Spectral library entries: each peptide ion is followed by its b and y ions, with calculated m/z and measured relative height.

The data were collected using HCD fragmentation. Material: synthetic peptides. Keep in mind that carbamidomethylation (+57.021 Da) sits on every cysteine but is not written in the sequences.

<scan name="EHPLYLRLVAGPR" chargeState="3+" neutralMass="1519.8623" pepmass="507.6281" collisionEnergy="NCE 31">
<mz>267.109 522.819 579.361 627.888</mz>
<intensity>14 4 4 100</intensity>
<ann>"b2" "y9++" "y10++" "y11++"</ann>
</scan>

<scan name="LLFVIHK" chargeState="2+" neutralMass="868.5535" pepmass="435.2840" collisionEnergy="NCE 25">
<mz>147.113 227.175 284.172 322.200 374.244 378.742 397.256 473.312 496.324 643.393 723.455 756.477</mz>
<intensity>3 32 11 10 4 10 9 2 12 100 1 16</intensity>
<ann>"y1" "b2" "y2" "y5++" "b3" "y6++" "y3" "b4" "y4" "y5" "b6" "y6"</ann>
</scan>

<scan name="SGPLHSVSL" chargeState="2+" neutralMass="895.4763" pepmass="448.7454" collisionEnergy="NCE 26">
<mz>110.071 132.102 145.061 219.134 242.114 339.682 376.719 383.198 405.234 492.257 542.293 579.289 678.357 752.430 765.389 809.452</mz>
<intensity>4 63 14 100 3 6 57 11 9 16 9 16 56 20 54 6</intensity>
<ann>"imm. H" "y1" "b2" "y2" "b3" "b7++" "y7++" "b8++" "y4" "b5" "y5" "b6" "b7" "y7" "b8" "y8"</ann>
</scan>